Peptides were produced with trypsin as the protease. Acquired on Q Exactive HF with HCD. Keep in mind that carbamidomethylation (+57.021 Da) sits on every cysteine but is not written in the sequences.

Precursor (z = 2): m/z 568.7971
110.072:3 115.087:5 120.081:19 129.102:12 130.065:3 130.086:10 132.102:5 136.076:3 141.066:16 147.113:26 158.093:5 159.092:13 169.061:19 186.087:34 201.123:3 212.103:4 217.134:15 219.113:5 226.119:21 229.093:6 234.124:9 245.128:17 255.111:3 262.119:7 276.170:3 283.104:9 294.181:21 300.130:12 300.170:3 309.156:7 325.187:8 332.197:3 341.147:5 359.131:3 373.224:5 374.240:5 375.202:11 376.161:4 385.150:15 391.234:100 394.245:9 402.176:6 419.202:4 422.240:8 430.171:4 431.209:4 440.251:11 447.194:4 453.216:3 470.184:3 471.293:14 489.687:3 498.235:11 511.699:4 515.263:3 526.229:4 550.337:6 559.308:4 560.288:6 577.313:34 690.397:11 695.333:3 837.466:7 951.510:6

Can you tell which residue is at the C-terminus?
Lysine, K.

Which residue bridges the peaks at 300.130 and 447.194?
The gap is 147.064, which matches phenylalanine (F), residue mass 147.068.

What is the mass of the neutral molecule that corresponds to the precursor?
Applying (m/z − 1.00728) × 2 yields 1135.580 Da.

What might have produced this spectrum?
ANNFLWPFK (very high)

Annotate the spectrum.
imm(F) (120.081) | y1-H2O (129.102) | y1-NH3 (130.086) | y1 (147.113) | a2 (158.093) | imm(W) (159.092) | b2-NH3 (169.061) | b2 (186.087) | int PF-CO (217.134) | int NN (229.093) | int NF-CO (234.124) | int PF (245.128) | int NF (262.119) | y2-H2O (276.170) | b3-NH3 (283.104) | y2 (294.181) | b3 (300.130) | int LW (300.170) | y3-H2O (373.224) | int NFL (375.202) | int NNF (376.161) | y3 (391.234) | a4 (419.202) | b4-NH3 (430.171) | int WPF (431.209) | b4 (447.194) | b5 (560.288) | y4 (577.313) | y5 (690.397) | y6 (837.466) | y7 (951.510)

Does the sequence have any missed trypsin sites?
There are none.

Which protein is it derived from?
Large ribosomal subunit protein uL30A (RPL7A, P05737), residues 198 to 206; it is shared, with other genes numbering 1.

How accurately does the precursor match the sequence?
Error -1.6 ppm vs. calculated m/z 568.7980.

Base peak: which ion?
m/z 391.234 is y3: the last 3 residues (PFK), charge 1+.